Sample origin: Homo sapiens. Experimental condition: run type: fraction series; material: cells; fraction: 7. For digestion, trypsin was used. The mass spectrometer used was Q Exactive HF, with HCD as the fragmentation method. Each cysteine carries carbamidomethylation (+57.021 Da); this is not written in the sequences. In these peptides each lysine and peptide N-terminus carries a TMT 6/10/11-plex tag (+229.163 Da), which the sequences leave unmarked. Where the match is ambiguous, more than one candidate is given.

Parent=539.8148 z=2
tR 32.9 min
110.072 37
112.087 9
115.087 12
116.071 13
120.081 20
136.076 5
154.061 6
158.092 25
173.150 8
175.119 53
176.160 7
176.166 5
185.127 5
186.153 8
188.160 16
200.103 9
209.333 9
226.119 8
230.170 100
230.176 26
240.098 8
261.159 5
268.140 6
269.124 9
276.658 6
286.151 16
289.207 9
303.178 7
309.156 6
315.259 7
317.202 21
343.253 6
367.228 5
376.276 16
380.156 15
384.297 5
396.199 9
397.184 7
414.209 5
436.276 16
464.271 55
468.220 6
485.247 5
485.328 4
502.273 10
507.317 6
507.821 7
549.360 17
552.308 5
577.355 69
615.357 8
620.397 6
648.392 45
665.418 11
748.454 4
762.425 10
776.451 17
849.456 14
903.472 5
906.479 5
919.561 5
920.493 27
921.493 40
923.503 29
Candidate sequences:
1. SFLAQQR (0.99)
Modifications: only the fixed ones | Molecular formula: C45[13C]4H80N13[15N]O13 | Precursor mass error: +1.5 ppm | Intensity explained: 56% | Backbone bonds with an ion: 6 of 6 | Observed mass: 1077.615 Da
Fragment annotation:
110.072 37 <n/a>
112.087 9 <R-17 immonium>
115.087 12 <n/a>
116.071 13 <n/a>
120.081 20 <F immonium>
136.076 5 <n/a>
154.061 6 <n/a>
158.092 25 <y1-17>
173.150 8 <n/a>
175.119 53 <y1>
176.160 7 <n/a>
176.166 5 <n/a>
185.127 5 <internal LA>
186.153 8 <n/a>
188.160 16 <n/a>
200.103 9 <internal AQ>
209.333 9 <n/a>
226.119 8 <n/a>
230.170 100 <tag ion>
230.176 26 <n/a>
240.098 8 <n/a>
261.159 5 <internal FL>
268.140 6 <n/a>
269.124 9 <n/a>
276.658 6 <n/a>
286.151 16 <y2-17>
289.207 9 <a1>
303.178 7 <y2>
309.156 6 <n/a>
315.259 7 <n/a>
317.202 21 <b1>
343.253 6 <n/a>
367.228 5 <n/a>
376.276 16 <n/a>
380.156 15 <n/a>
384.297 5 <n/a>
396.199 9 <n/a>
397.184 7 <n/a>
414.209 5 <y3-17>
436.276 16 <a2>
464.271 55 <b2>
468.220 6 <n/a>
485.247 5 <y4-17>
485.328 4 <n/a>
502.273 10 <y4>
507.317 6 <n/a>
507.821 7 <n/a>
549.360 17 <a3>
552.308 5 <n/a>
577.355 69 <b3>
615.357 8 <y5>
620.397 6 <a4>
648.392 45 <b4>
665.418 11 <n/a>
748.454 4 <a5>
762.425 10 <y6>
776.451 17 <b5>
849.456 14 <n/a>
903.472 5 <n/a>
906.479 5 <n/a>
919.561 5 <n/a>
920.493 27 <n/a>
921.493 40 <n/a>
923.503 29 <n/a>